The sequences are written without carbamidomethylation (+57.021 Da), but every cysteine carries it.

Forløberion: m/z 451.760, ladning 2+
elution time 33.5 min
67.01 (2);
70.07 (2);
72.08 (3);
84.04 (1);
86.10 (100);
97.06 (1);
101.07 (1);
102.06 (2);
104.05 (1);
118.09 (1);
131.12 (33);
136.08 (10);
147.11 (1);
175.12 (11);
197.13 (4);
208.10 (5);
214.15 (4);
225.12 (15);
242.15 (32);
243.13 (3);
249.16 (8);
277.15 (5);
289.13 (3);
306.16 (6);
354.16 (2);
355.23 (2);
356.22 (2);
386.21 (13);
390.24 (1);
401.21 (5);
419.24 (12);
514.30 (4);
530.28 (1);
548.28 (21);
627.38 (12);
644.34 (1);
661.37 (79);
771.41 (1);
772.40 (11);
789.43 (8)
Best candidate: LQLEIMR
Match confidence: 99%
Bonds covered: 6 of 6; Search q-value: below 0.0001; Organism: Nezara viridula; Stretches of unproven order: none
Explained peaks: imm(L/I) (86.10) | y5 (661.37) | b2 (242.15) | y4 (548.28) | b2-NH3 (225.12) | y6-H2O++ (386.21) | y3 (419.24) | y6-NH3 (772.40) | y1 (175.12) | y6 (789.43) | y2 (306.16) | a2 (214.15) | y2-NH3 (289.13) | int(LE) (243.13) | b3 (355.23) | int(LEI) (356.22) | imm(E) (102.06) | imm(E-H2O) (84.04) | imm(M) (104.05) | y5-NH3 (644.34) | y4-H2O (530.28) | y6-H2O (771.41) | imm(Q) (101.07)

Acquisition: Taxonomy: Nezara viridula. Sample conditions: material: salivary glands; sex and stage: mature female; extract: soluble protein extract, trypsin digest. Cleaved with trypsin. Instrument | Q Exactive Plus.